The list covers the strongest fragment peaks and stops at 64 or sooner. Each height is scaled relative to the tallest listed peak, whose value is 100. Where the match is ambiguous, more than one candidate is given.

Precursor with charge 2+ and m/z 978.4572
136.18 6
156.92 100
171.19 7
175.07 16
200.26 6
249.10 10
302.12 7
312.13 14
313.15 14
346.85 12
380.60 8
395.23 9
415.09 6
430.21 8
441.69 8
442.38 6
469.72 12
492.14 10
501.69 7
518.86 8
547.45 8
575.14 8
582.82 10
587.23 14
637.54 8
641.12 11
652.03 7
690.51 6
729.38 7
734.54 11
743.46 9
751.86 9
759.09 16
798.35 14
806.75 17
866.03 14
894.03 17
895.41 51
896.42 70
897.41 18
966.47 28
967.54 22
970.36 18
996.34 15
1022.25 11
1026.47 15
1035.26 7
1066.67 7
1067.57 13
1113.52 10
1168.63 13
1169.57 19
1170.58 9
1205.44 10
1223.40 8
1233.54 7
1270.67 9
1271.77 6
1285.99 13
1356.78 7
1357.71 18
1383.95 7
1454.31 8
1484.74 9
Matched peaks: 171.19 [b2]; 175.07 [y1]; 200.26 [a3]; 312.13 [y2]; 798.35 [y7]; 895.41 [y8]; 966.47 [y9]; 1067.57 [y10]; 1168.63 [y11]; 1356.78 [y13]; 1484.74 [y14]
Proposed peptide: GLGEDQSTTTAPSNGVEHR, 99%
PTMs: none
Molecular formula: C78H126N26O33
Theoretical neutral mass: 1954.8981 Da
Precursor mass error: +0.9 ppm
Explained intensity: 20%
Bonds covered: 10 of 18
From protein: Myotubularin-related protein 13 (Sbf2, E9PXF8)
Protein positions: 1733-1751
Species: Mus musculus
Observed mass: 1954.900 Da
Stretches of unproven order: G1-L2, G3-D5, S7-T8, S13-E17

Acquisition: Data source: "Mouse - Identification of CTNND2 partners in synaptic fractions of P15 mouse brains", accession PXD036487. Sample organism: Mus musculus. Sample details: strain: Swiss; material: brain synaptic membrane fraction; time: postnatal day 15. Digestion enzyme: trypsin. Acquisition: HCD on Orbitrap Fusion. The fragment scans are low resolution (about ±0.5 m/z).